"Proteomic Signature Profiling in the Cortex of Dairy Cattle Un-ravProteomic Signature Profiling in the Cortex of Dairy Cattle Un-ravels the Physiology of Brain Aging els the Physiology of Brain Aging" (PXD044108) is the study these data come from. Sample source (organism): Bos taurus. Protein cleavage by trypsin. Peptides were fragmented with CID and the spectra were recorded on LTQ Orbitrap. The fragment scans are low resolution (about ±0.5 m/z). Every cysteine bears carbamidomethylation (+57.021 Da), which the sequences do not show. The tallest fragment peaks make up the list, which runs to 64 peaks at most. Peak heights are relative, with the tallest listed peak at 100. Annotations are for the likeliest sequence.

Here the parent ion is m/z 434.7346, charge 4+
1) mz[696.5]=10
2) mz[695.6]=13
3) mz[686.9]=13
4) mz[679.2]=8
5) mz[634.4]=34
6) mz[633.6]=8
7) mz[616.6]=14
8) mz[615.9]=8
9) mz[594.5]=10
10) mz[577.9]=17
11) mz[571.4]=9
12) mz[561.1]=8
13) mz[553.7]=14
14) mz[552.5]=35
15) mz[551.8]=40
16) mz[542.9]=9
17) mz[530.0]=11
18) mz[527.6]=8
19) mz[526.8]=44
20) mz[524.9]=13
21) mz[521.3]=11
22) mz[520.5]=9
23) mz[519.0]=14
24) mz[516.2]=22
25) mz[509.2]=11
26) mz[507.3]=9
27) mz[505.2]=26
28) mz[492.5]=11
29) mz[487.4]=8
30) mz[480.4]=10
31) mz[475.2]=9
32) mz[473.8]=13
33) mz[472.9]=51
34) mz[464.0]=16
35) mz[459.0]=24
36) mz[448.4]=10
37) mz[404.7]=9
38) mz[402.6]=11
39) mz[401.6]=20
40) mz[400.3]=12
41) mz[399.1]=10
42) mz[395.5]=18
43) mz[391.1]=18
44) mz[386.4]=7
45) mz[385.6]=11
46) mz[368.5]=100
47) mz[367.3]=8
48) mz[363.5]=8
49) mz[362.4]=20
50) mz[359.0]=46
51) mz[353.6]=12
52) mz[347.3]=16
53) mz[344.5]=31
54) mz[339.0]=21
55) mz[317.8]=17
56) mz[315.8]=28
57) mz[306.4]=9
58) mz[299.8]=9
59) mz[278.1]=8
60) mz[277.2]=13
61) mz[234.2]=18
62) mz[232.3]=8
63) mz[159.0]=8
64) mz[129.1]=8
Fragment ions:
- 234.2: y2
- 347.3: y3
- 448.4: y4
- 505.2: y5
- 634.4: y6
- 526.8: y15^3
- 159.0: b2
- 459.0: b9^2
- 344.5: b10^3
- 551.8: b11^2
- 368.5: b11^3
- 616.6: b12^2
- 695.6: b14^2
Peptide call: SAHKGLKGHDAQ[+0.9840]GTLSK (0.75); else SAHKGLKGHDAQGTLSK at M+1 (0.20)
A deamidated peptide is hard to tell from a heavier isotope of the unmodified one.
From protein: Myelin basic protein (MBP, P02687); Position in protein: 135-151